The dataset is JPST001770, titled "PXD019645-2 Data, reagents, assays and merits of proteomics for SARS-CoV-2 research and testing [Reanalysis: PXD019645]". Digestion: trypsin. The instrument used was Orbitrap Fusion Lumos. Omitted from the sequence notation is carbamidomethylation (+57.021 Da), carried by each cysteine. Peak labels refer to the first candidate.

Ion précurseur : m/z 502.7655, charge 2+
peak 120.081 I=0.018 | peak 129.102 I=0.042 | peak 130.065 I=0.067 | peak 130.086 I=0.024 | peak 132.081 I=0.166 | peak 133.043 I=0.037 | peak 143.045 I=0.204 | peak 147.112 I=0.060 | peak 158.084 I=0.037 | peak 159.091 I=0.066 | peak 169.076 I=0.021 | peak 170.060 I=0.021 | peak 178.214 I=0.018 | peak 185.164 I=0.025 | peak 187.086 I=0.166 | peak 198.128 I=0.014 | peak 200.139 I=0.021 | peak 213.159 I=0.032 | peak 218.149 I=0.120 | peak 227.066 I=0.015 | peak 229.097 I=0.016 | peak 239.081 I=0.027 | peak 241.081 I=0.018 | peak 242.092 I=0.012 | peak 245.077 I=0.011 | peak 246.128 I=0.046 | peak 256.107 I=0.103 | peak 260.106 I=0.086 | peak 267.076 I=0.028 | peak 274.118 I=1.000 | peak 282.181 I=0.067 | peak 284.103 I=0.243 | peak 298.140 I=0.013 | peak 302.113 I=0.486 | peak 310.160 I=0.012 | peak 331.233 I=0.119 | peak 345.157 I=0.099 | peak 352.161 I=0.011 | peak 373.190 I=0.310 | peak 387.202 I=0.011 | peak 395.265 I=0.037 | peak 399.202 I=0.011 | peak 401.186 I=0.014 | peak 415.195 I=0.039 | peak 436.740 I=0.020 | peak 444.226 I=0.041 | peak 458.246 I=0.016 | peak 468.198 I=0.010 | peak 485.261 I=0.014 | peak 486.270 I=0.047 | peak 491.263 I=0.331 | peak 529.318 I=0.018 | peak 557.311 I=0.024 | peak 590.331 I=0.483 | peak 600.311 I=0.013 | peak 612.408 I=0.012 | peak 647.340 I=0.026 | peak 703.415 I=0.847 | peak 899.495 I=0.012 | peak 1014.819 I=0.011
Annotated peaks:
y1	147.11
y2	218.15
y3	331.23
y4	491.26
y5	590.33
y6	703.42
b2	302.11
b3	415.20
y1-H2O	129.10
y1-NH3	130.09
y2-H2O	200.14
y7-NH3++	436.74
b2-H2O	284.10
a2	274.12
a3	387.20
int LV-CO	185.16
int LV	213.16
int VC	260.11
int CLA	345.16
int LVC	373.19
int VCLA	444.23
int LVCL	486.27
immonium C(cam)	133.04
immonium W	159.09
Sequence: DWLVCLAK [0.99]
Formula: C46H73N11O12S
Monoisotopic mass: 1003.5161 Da
Error: +0.4 ppm
Matched intensity: 78%
Cleavages seen: 6 of 7
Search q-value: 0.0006
Measured neutral mass: 1003.516 Da
Stretches of unproven order: D1-W2